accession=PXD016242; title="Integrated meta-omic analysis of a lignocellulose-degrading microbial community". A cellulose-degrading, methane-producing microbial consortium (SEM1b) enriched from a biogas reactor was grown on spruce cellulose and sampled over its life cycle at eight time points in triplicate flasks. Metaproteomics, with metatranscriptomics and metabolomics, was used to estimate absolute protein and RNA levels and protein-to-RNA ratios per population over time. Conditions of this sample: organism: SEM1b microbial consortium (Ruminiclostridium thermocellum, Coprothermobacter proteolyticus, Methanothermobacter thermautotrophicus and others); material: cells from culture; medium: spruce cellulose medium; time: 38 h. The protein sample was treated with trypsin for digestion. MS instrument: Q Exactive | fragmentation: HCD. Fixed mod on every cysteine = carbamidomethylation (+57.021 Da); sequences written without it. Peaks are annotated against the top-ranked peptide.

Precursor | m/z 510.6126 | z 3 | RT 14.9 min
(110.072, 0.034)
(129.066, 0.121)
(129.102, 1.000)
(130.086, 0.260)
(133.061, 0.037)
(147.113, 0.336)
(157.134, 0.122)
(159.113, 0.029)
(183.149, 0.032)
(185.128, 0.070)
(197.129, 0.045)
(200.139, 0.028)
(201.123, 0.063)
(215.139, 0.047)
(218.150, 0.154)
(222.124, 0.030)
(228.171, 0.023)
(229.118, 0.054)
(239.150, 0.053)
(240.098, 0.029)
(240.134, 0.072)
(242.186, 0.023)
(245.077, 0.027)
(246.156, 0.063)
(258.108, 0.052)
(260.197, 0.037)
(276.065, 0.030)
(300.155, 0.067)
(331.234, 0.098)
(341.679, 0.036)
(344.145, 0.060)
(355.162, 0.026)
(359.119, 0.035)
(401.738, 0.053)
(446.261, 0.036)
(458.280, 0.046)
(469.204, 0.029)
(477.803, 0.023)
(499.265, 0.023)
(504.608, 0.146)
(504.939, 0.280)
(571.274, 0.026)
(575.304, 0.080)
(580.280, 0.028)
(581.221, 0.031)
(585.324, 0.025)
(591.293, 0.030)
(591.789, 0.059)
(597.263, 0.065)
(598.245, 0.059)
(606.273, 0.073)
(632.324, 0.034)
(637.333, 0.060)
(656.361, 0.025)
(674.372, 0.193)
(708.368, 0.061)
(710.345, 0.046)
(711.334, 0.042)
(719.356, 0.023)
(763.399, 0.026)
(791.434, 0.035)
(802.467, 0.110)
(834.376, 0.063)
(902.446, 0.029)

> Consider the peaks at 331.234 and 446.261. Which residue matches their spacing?
A difference of 115.027 is observed; it matches aspartate (D), residue mass 115.027.

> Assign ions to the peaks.
y1 +K 147.113, y2 +A 218.150, y3 +L 331.234, y4 +D 446.261, y5 +E 575.304, y6 +V 674.372, y7 +K 802.467, y7++ 401.738, y8++ +I 458.280, y11++ +DNE 637.333, y1-H2O 129.102, y1-NH3 130.086, y2-H2O 200.139, y2-NH3 201.123, y6-H2O 656.361, b2-H2O 239.150, b2-NH3 240.134, b3-NH3 355.162, b4-NH3 469.204, b5-H2O 597.263, b5-NH3 598.245, b6-H2O 710.345, b6-NH3 711.334, b10-H2O++ 591.293, b10-NH3++ 591.789, parent-H2O+++ 504.608, parent-NH3+++ 504.939, internal LA-CO 157.134, internal LA 185.128, internal KV 228.171, internal VE 229.118, internal IK 242.186, internal ED 245.077, internal DLA 300.155, internal VED 344.145, internal DNE 359.119

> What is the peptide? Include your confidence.
QKDNEIKVEDLAK
Est. probability: 99%

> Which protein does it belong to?
Alanine racemase (Cthe_2697, A3DIW7, Acetivibrio thermocellus), residues 344 to 356.

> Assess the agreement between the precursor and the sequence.
The computed m/z is 510.6105; the error is therefore +4.1 ppm.

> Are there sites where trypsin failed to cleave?
Missed after K2 and K7; count 2.